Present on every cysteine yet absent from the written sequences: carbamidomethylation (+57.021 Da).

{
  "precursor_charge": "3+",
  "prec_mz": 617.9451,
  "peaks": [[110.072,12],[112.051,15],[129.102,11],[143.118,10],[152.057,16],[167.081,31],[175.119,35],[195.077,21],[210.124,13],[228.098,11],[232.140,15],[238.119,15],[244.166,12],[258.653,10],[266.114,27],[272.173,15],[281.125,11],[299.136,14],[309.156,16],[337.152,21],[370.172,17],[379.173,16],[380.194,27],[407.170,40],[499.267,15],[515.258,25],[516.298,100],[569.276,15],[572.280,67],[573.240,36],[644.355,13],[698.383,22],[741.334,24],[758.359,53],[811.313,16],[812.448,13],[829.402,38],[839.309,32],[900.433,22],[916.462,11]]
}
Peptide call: [Gln->pyro-Glu]-QTGHPS[Phospho]PAPSNAQPMIR
Estimated confidence: firm, 98%
Formula: C75H119N24O27PS
Intensity explained: 47%
Bond coverage: 7 of 16
Protein match: General negative regulator of transcription subunit 4 (NCU04073, Q7RZE6)
Protein's organism: Neurospora crassa
Neutral mass: 1850.813 Da
Stretches of unproven order: Q1-H4, P5-A8, S10-A12, M15-I16
Ions assigned:
y4+ 516.298
b4+ 407.170
b6-H3PO4+ 573.240
y1+ 175.119
b8+ 839.309
b8-H3PO4+ 741.334
b2-H2O+ 195.077
int(APSN) 370.172
a4+ 379.173
a8+ 811.313
y4-NH3+ 499.267
int(PSN) 299.136
y3++ 210.124
y5+ 644.355
imm(H) 110.072
y8+ 916.462
int(PSN-H2O) 281.125
y4++ 258.653

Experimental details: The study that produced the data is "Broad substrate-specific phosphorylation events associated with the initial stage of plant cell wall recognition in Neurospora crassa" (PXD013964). organism=Neurospora crassa. Recorded for this sample: strain: FGSC 2489; genotype: wild type; medium: Vogel's salts, pre-grown on 2% sucrose; treatment: D-xylose; dose: 2 mM; time: 2 minute; extract: IMAC phosphopeptide enrichment. The proteins were cleaved with trypsin. For these measurements the instrument was Q Exactive.